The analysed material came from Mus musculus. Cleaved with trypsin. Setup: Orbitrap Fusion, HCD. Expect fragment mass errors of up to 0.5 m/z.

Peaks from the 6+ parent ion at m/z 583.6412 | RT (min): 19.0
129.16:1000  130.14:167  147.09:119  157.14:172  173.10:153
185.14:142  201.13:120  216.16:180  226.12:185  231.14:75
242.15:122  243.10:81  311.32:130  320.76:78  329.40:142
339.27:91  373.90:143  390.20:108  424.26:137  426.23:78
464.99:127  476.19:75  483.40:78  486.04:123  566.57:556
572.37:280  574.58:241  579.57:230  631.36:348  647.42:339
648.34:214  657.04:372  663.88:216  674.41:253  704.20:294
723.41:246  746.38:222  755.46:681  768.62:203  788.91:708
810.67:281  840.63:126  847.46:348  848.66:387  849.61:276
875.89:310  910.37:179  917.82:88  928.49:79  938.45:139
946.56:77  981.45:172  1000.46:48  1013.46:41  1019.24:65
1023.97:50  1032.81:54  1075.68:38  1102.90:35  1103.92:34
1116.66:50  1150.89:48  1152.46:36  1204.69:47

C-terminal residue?
Lysine (K)

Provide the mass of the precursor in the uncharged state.
3495.804 Da = 6 × (m/z − 1.00728).

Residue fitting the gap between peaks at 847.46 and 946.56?
A difference of 99.10 is observed; it matches valine (V), residue mass 99.07.

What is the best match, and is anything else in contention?
MSKPGAISTPVKHVDDHPPKAVEEVTVEKNEK
Match probability: 99%

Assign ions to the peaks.
129.16 = y1-18 | 147.09 = y1 | 201.13 = b2-18 | 373.90 = y6(2+) | 390.20 = y3 | 424.26 = y7(2+) | 426.23 = b4-18 | 483.40 = b5-18 | 486.04 = b10(2+) | 572.37 = b6 | 647.42 = y5 | 746.38 = y6 | 755.46 = b8-17 | 847.46 = y7 | 875.89 = y23(3+) | 917.82 = y16(2+) | 928.49 = y8-18 | 938.45 = y25(3+) | 946.56 = y8 | 1032.81 = y18(2+) | 1075.68 = y9 | 1150.89 = y20(2+) | 1204.69 = y10

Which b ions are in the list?
b6 and b10.

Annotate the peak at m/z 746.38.
At m/z 746.38 the ion is y6, which denotes the last 6 residues (VEKNEK), charge 1+.

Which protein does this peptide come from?
Tight junction protein 1 (Tjp1, P39447), residues 346 to 377.

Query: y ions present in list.
y1, y3, y5, y6, y7, y8, y9, y10, y16, y18, y20, y23 and y25.